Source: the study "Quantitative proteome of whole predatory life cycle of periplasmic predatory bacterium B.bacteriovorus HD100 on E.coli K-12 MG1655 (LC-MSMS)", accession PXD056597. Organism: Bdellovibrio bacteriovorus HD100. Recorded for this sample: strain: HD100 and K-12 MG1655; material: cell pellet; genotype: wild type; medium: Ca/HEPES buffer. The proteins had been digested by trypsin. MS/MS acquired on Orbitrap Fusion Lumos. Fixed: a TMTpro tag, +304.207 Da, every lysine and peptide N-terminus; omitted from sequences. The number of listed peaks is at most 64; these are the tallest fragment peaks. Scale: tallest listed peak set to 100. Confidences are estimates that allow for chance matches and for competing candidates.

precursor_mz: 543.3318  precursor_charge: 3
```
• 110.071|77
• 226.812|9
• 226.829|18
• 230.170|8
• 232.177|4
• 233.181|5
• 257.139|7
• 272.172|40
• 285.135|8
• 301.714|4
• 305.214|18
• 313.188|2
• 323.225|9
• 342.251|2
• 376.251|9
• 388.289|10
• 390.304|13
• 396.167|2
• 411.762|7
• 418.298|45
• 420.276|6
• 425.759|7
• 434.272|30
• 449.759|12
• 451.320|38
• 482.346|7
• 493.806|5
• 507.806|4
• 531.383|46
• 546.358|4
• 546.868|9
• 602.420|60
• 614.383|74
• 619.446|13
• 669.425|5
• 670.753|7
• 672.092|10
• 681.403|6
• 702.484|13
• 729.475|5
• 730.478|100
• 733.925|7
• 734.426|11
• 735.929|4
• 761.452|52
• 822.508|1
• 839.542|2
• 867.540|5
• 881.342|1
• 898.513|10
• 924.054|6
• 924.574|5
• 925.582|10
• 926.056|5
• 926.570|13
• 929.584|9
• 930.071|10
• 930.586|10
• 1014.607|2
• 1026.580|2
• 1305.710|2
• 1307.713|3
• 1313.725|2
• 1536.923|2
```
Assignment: ILAQHFYK (0.99)
PTMs: only the fixed ones
Chemical formula: C66[13C]14H124N14[15N]4O17
Precursor error: -0.4 ppm
Share of listed intensity explained: 67%
Cleavages seen: 7 of 7
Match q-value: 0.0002
Neutral mass: 1626.974 Da
Peak labels: 451.320 = y1; 614.383 = y2; 761.452 = y3; 898.513 = y4; 449.759 = y4 2+; 418.298 = b1; 531.383 = b2; 602.420 = b3; 730.478 = b4; 867.540 = b5; 434.272 = b5 2+; 1014.607 = b6; 507.806 = b6 2+; 425.759 = b5-NH3 2+; 390.304 = a1; 702.484 = a4; 839.542 = a5; 257.139 = HF-CO internal; 285.135 = HF internal; 313.188 = LAQ internal; 110.071 = imm(H); 305.214 = tag ion